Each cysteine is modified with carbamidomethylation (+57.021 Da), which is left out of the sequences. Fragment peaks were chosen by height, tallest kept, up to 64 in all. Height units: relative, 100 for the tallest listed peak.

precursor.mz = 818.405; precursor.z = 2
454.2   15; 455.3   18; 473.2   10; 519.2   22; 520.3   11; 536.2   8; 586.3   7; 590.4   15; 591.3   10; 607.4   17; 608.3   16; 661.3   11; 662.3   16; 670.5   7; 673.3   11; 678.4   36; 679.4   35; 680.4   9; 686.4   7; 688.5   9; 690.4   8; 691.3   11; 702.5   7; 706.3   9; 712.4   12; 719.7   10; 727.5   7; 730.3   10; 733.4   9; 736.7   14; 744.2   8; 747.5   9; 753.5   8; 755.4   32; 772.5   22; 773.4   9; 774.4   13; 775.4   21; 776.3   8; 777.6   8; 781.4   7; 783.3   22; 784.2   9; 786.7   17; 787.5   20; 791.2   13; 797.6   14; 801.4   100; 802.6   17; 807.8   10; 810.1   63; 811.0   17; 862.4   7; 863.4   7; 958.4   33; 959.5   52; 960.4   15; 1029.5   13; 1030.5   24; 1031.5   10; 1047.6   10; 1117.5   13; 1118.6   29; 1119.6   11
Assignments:
519.2,y6
774.4,y9 +PSA
958.4,y11 +PS
1029.5,y12 +A
607.4,b6
678.4,b7 +A
775.4,b8 +P
862.4,b9 +S
959.5,b10 +P
1117.5,b12 +SA
661.3,b7-NH3
747.5,a8
590.4,y7 or b6-NH3
776.3,b8 iso1
960.4,b10 iso1
ID: QGPNPLAPSPSAPSTSAG (85%); else anything else (15%)
Mods: none | Theoretical neutral mass: 1634.7900 Da | Explained intensity: 27% | Bond coverage: 6 of 17 | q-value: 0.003 | Observed mass: 1634.795 Da

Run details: The sample: run type: standard; material: synthetic tryptic peptide pool. Peptides were fragmented with CID and the spectra were recorded on Orbitrap Fusion ETD. Expect fragment mass errors of up to 0.5 m/z. The sample consists of synthetic peptides.